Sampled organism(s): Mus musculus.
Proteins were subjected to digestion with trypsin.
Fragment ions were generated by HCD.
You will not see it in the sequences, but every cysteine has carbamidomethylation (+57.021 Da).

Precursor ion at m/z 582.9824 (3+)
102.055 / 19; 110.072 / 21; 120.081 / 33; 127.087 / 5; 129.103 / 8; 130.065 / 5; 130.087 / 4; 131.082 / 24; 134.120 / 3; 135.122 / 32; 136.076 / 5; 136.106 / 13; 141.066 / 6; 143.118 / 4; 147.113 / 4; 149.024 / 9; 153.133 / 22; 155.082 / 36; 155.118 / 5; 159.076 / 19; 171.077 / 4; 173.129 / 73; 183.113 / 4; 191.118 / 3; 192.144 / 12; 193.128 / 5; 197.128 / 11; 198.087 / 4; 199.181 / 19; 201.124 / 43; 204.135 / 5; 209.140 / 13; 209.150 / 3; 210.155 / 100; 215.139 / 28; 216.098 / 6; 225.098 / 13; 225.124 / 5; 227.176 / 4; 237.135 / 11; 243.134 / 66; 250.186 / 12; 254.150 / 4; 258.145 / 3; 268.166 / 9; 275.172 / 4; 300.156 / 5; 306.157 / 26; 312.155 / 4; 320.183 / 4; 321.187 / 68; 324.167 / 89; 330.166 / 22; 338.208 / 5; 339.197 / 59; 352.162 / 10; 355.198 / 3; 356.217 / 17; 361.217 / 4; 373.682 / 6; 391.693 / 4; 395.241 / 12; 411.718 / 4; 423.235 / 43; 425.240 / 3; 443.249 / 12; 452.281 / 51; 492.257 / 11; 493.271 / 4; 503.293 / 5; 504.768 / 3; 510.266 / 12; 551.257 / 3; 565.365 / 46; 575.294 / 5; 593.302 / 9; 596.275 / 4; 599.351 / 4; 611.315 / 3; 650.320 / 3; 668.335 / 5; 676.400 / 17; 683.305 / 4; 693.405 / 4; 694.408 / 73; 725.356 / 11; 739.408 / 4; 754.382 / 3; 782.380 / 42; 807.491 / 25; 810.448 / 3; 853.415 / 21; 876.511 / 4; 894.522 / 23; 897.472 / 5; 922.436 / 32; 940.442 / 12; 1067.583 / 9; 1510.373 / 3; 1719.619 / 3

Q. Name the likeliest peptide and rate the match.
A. VSHVSTGGGASLELLEGK[+6.0201] - 0.99

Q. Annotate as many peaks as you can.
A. 102.055 [imm(E)], 110.072 [imm(H)], 131.082 [internal-TG-CO], 135.122 [y1-H2O], 136.106 [y1-NH3], 141.066 [internal-TG-H2O], 153.133 [y1], 159.076 [internal-TG], 173.129 [internal-SL-CO], 183.113 [internal-SL-H2O], 192.144 [y2-H2O], 193.128 [y2-NH3], 198.087 [internal-TGG-H2O], 199.181 [internal-LL-CO], 201.124 [internal-SL], 209.140 [internal-HV-CO], 210.155 [y2], 215.139 [internal-LE-CO], 216.098 [internal-TGG], 225.098 [internal-SH], 225.124 [internal-LE-H2O], 227.176 [internal-LL], 237.135 [internal-HV], 243.134 [internal-LE], 300.156 [internal-LEG], 312.155 [internal-SLE-H2O], 321.187 [y3-H2O], 324.167 [b3], 330.166 [internal-SLE], 338.208 [internal-LEL-H2O], 339.197 [y3], 356.217 [internal-LEL], 391.693 [b9 2+], 395.241 [y7-H2O 2+], 423.235 [b4], 443.249 [internal-SLEL], 452.281 [y4], 492.257 [b5-H2O], 510.266 [b5], 565.365 [y5], 593.302 [b6-H2O], 611.315 [b6], 650.320 [b7-H2O], 668.335 [b7], 676.400 [y6-H2O], 694.408 [y6], 725.356 [b8], 754.382 [a9], 782.380 [b9], 807.491 [y7], 853.415 [b10], 876.511 [y8-H2O], 894.522 [y8], 922.436 [b11-H2O], 940.442 [b11]

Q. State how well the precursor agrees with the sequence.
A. Calculation gives m/z 582.9824, hence an error of -0.1 ppm.

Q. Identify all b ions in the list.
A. b3, b4, b5, b6, b7, b8, b9, b10 and b11.